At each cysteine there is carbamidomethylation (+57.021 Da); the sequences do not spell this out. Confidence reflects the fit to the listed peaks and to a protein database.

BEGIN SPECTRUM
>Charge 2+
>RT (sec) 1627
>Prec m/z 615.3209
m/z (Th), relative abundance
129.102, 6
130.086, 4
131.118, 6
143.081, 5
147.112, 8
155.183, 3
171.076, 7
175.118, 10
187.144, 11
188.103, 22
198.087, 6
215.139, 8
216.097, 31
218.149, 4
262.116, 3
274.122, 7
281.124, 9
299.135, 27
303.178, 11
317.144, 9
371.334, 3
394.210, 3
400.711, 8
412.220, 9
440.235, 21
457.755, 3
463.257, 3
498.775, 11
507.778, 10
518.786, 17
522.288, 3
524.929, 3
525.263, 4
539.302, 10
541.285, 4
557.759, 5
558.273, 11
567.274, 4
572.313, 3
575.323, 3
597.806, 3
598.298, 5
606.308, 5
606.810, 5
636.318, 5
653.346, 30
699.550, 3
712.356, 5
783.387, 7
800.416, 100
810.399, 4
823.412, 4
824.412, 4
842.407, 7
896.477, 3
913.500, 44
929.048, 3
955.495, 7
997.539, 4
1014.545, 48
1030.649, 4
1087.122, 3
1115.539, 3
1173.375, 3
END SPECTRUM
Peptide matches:
1) NTTIFNVHQR (confidence 99%)
Peak assignments:
175.12 → y1
303.18 → y2
440.24 → y3
539.30 → y4
653.35 → y5
800.42 → y6
400.71 → y6²⁺
913.50 → y7
1014.55 → y8
507.78 → y8²⁺
216.10 → b2
317.14 → b3
636.32 → y5-NH3
783.39 → y6-NH3
896.48 → y7-NH3
498.78 → y8-H2O²⁺
198.09 → b2-H2O
299.14 → b3-H2O
412.22 → b4-H2O
188.10 → a2
606.81 → precursor-NH3²⁺
187.14 → int(TI-CO)
215.14 → int(TI)
262.12 → int(FN)
463.26 → int(TTIF)

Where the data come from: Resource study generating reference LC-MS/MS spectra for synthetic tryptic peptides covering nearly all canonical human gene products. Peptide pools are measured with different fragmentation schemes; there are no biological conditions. The method of fragmentation was HCD. No biological sample was used; the peptides were synthesised.